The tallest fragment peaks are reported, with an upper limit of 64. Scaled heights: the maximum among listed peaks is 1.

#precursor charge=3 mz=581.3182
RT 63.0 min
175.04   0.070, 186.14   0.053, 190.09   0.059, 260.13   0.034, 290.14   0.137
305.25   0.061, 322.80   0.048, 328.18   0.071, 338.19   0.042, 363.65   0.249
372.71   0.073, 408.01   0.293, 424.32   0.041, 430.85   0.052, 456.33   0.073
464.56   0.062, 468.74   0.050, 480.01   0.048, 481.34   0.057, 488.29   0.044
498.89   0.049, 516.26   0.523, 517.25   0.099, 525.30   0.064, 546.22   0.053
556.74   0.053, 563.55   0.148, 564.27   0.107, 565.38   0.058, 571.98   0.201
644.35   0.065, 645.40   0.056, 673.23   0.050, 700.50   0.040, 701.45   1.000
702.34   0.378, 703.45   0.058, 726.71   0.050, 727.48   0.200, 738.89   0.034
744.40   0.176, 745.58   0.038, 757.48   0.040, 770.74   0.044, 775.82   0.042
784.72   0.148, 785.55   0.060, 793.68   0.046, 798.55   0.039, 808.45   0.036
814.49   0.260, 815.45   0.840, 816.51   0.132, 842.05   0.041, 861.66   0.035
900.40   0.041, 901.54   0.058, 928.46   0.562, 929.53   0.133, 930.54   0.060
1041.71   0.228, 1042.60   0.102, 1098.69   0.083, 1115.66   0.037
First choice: RLC[Carbamidomethyl]AATAAILGKPEDR
Match probability: 0.99
Chemical formula: C73H128N24O23S | Error: +1.3 ppm | Intensity explained: 66% | Bonds covered: 10 of 15 | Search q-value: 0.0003 | From protein: D-dopachrome decarboxylase (DDT, A0A8C0PCE8) | Residues: 22-37
Matched peaks:
175.04   0.070 "y1", 186.14   0.053 "?", 190.09   0.059 "?", 260.13   0.034 "?", 290.14   0.137 "y2"
305.25   0.061 "?", 322.80   0.048 "?", 328.18   0.071 "?", 338.19   0.042 "?", 363.65   0.249 "?"
372.71   0.073 "?", 408.01   0.293 "y7 2+ or b8 2+", 424.32   0.041 "?", 430.85   0.052 "?", 456.33   0.073 "?"
464.56   0.062 "?", 468.74   0.050 "?", 480.01   0.048 "?", 481.34   0.057 "?", 488.29   0.044 "?"
498.89   0.049 "?", 516.26   0.523 "y4", 517.25   0.099 "y4 iso1", 525.30   0.064 "?", 546.22   0.053 "?"
556.74   0.053 "?", 563.55   0.148 "?", 564.27   0.107 "?", 565.38   0.058 "?", 571.98   0.201 "?"
644.35   0.065 "y5", 645.40   0.056 "?", 673.23   0.050 "b6", 700.50   0.040 "?", 701.45   1.000 "y6"
702.34   0.378 "y6 iso1", 703.45   0.058 "?", 726.71   0.050 "?", 727.48   0.200 "?", 738.89   0.034 "?"
744.40   0.176 "b7", 745.58   0.038 "b7 iso1", 757.48   0.040 "?", 770.74   0.044 "?", 775.82   0.042 "?"
784.72   0.148 "b15 2+ or y15-H2O 2+", 785.55   0.060 "?", 793.68   0.046 "y15 2+", 798.55   0.039 "?", 808.45   0.036 "?"
814.49   0.260 "y7", 815.45   0.840 "b8", 816.51   0.132 "b8 iso1", 842.05   0.041 "?", 861.66   0.035 "?"
900.40   0.041 "?", 901.54   0.058 "?", 928.46   0.562 "b9", 929.53   0.133 "b9 iso1", 930.54   0.060 "?"
1041.71   0.228 "b10", 1042.60   0.102 "b10 iso1", 1098.69   0.083 "b11", 1115.66   0.037 "?"

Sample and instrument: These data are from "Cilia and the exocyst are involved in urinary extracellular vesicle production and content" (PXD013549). The biological source of the sample is Canis lupus familiaris. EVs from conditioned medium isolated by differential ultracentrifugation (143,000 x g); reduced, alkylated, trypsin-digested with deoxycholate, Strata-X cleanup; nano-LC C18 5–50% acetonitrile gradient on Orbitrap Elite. Sample details: strain: MDCK; material: extracellular vesicles from conditioned medium; medium: MEM with 5% exosome-depleted FBS; extract: ultracentrifugation pellet, tryptic digest. Protease used: trypsin. MS instrument: LTQ Orbitrap Elite. Fragment m/z values are accurate only to about 0.5.